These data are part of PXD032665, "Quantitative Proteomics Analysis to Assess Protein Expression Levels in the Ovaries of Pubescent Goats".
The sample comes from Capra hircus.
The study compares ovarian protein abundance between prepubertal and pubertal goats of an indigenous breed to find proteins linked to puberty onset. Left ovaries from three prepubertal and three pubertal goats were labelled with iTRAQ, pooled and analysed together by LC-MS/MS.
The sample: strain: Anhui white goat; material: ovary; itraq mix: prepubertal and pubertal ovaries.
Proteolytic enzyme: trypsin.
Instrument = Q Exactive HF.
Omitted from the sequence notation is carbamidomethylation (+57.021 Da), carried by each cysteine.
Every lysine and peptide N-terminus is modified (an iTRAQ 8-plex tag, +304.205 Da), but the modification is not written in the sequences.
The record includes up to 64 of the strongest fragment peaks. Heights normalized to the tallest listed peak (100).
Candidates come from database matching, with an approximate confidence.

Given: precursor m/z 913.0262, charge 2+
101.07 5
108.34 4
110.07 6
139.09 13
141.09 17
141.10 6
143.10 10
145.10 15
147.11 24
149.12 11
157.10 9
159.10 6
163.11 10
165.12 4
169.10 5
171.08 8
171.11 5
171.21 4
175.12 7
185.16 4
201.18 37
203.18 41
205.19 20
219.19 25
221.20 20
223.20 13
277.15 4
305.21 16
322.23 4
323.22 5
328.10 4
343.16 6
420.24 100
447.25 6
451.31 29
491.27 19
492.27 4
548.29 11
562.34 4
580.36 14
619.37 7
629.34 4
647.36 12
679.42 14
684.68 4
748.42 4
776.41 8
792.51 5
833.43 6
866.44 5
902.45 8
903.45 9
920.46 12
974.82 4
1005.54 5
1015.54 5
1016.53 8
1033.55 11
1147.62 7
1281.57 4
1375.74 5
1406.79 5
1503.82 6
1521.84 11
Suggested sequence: N(+0.98)AGVEGSLIVEK
How sure: 99%
Also possible: none
Modified residues: deamidation on N1 | Elemental formula: C66[13C]14H137N19[15N]2O26 | Calculated mass: 1824.0454 Da | Intensity explained: 43% | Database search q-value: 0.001 | Neutral mass: 1824.038 Da | Stretches of unproven order: none
Peaks accounted for:
- tag ion, 305.21
- b1, 420.24
- y1, 451.31
- b2, 491.27
- b3, 548.29
- y2-H2O, 562.34
- y2, 580.36
- a4, 619.37
- b4-H2O, 629.34
- b4, 647.36
- y3, 679.42
- b5, 776.41
- y4, 792.51
- b6, 833.43
- b7-H2O, 902.45
- b7-H2O+i, 903.45
- b7, 920.46
- a8, 1005.54
- b8-H2O, 1015.54
- b8-NH3, 1016.53
- b8, 1033.55